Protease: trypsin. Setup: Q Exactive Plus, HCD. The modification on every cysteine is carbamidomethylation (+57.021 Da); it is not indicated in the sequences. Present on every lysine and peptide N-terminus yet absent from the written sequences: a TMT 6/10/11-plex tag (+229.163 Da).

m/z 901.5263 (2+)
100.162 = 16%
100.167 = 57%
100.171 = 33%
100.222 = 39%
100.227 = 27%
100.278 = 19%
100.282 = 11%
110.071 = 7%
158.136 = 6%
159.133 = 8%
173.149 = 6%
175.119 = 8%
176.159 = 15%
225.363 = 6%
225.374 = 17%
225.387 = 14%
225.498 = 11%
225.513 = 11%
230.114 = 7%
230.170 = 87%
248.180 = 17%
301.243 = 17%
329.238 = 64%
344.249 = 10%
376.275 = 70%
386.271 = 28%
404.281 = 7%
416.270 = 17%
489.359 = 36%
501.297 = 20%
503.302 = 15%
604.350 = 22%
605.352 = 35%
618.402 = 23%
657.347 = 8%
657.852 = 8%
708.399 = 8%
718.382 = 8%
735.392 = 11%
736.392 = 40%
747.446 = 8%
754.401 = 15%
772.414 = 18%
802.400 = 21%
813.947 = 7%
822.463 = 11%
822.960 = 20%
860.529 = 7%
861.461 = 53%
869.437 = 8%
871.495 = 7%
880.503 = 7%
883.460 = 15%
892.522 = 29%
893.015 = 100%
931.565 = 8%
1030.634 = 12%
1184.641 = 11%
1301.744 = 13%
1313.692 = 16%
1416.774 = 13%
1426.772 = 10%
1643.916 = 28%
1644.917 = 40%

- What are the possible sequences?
  RDAAEVALEEIK
Probability correct: 99%

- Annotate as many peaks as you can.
  cleaved tag 230.170, y1 376.275, b1 386.271, y2 489.359, b2 501.297, y3 618.402, b10(2+) 657.347, b10(2+)+i 657.852, y4 747.446, b5-H2O 754.401, b5 772.414, y5 860.529, parent-H2O(2+) 892.522, parent-NH3(2+) 893.015, y6 931.565, y7 1030.634, b9 1184.641, y10 1301.744, b10 1313.692, y11 1416.774, b11 1426.772

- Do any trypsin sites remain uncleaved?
  Missed cleavages: 1; C-terminal to R1.

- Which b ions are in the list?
  b1, b2, b5, b9, b10 and b11.

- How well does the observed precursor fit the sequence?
  m/z calculated: 901.5248. Resulting error: +1.6 ppm.